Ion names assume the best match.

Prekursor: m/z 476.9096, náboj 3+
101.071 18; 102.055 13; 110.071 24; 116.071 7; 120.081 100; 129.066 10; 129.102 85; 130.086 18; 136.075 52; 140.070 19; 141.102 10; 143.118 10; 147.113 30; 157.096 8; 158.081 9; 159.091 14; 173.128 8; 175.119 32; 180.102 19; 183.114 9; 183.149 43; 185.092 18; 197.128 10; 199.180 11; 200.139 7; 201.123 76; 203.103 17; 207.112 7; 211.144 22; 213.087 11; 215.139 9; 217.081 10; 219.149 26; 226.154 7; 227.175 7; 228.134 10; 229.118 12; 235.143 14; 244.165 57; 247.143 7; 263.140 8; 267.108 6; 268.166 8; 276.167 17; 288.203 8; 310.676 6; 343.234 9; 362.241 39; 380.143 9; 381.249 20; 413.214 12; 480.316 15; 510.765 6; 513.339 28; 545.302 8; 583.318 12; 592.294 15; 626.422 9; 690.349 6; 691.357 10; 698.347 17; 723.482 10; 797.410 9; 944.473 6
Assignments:
y1: 147.113
y3: 413.214
y3++: 207.112
y5: 583.318
y6: 698.347
y7: 797.410
y8: 944.473
b2: 129.066
b3: 228.134
y1-H2O: 129.102
y1-NH3: 130.086
y10-H2O++: 592.294
a2: 101.071
a3: 200.139
immonium E: 102.055
immonium H: 110.071
immonium F: 120.081
Assignment: AGVQEFVDGLHEK
Chance of being right: 0.99
Elemental formula: C63H97N17O21
Calculated mass: 1427.7045 Da
Matched intensity: 33%
Backbone bonds with an ion: 8 of 12
Organism: Homo sapiens
Measured neutral mass: 1427.707 Da

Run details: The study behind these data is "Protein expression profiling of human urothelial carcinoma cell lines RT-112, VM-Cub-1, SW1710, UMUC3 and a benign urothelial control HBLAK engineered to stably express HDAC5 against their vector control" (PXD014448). The biological material was derived from Homo sapiens. The sample: strain: HBLAK; material: cultured cells; genotype: empty vector control; health: benign urothelial; medium: CnT-Prime epithelial culture medium. The protease here was trypsin. The measurements used Q Exactive as the mass spectrometer and HCD for fragmentation.